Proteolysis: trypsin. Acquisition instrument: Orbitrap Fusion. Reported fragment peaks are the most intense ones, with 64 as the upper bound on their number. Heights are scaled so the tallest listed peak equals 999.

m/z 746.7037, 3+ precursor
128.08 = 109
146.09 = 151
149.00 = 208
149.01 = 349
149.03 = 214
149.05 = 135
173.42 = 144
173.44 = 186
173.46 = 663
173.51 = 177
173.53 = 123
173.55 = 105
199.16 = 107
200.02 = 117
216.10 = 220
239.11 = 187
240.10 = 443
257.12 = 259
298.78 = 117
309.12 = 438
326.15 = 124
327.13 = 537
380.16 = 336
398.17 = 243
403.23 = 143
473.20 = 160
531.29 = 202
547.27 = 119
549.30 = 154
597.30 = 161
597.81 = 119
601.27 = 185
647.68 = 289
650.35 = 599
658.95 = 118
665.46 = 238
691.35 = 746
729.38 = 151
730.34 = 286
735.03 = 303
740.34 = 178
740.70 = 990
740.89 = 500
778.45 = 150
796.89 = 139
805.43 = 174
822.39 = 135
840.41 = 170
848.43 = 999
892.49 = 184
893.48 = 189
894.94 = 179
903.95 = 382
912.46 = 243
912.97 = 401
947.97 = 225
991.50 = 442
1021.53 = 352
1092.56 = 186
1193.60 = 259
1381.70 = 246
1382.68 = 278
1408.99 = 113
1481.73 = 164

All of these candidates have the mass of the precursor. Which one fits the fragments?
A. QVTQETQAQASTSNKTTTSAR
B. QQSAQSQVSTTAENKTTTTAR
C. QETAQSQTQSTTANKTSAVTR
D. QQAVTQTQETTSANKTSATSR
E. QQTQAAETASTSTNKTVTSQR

B, QQSAQSQVSTTAENKTTTTAR. Matched b and y ions by option: 0 for A, 15 for B, 0 for C, 3 for D and 3 for E.

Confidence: 99%
Fragment ions: 216.10 [int QS], 239.11 [b2-H2O], 240.10 [b2-NH3], 257.12 [b2], 326.15 [b3-H2O], 327.13 [b3-NH3], 398.17 [b4-NH3], 531.29 [y5-H2O], 549.30 [y5], 650.35 [y6], 691.35 [y13++], 740.34 [b7-H2O], 740.70 [parent-H2O+++], 740.89 [y14++], 778.45 [y7], 848.43 [y16++], 892.49 [y8], 893.48 [y8 isotope], 903.95 [y17-NH3++], 912.46 [y17++], 912.97 [y17++ isotope], 947.97 [y18++], 991.50 [y19++], 1021.53 [y9], 1092.56 [y10], 1193.60 [y11], 1381.70 [y13]